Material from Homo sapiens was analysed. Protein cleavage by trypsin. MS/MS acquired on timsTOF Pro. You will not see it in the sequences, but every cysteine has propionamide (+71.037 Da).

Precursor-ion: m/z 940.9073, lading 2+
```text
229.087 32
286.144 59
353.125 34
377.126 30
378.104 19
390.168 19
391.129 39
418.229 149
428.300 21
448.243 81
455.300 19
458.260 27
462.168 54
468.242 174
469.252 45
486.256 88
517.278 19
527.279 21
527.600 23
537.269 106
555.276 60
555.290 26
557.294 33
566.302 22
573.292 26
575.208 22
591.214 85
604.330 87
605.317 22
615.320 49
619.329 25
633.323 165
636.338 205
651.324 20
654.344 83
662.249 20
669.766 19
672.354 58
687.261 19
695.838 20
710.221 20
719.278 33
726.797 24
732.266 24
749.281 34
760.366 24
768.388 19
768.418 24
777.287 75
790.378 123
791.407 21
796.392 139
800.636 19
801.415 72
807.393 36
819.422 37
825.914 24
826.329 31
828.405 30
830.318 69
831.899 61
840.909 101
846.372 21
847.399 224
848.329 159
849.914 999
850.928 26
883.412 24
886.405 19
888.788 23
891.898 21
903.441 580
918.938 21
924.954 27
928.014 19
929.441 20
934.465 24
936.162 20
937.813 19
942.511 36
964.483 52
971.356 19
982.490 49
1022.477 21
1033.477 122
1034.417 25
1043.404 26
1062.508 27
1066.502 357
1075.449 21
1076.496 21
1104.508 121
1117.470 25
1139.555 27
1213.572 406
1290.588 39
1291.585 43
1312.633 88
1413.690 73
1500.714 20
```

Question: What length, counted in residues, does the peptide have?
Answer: Residue count: 16.

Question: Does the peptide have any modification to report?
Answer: None.

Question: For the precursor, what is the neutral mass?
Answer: 1879.800 Da; that is (m/z − 1.00728) times 2.

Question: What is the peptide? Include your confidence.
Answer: SECAEWAWGPCTPSSK
Match probability: 0.99
Alternative assignments: none close

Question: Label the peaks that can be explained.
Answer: 418.229 y4, 790.378 y7, 847.399 y8, 1033.477 y9, 1104.508 y10, 1290.588 y11, 391.129 b3, 462.168 b4, 591.214 b5, 777.287 b6, 848.329 b7, 1034.417 b8, 830.318 b7-H2O, 1291.585 y11 13C

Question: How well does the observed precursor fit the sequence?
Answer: The deviation from the calculated m/z of 940.9007 is +7.0 ppm.

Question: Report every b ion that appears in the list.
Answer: b3, b4, b5, b6, b7 and b8.

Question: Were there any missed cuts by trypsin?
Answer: No missed cleavages.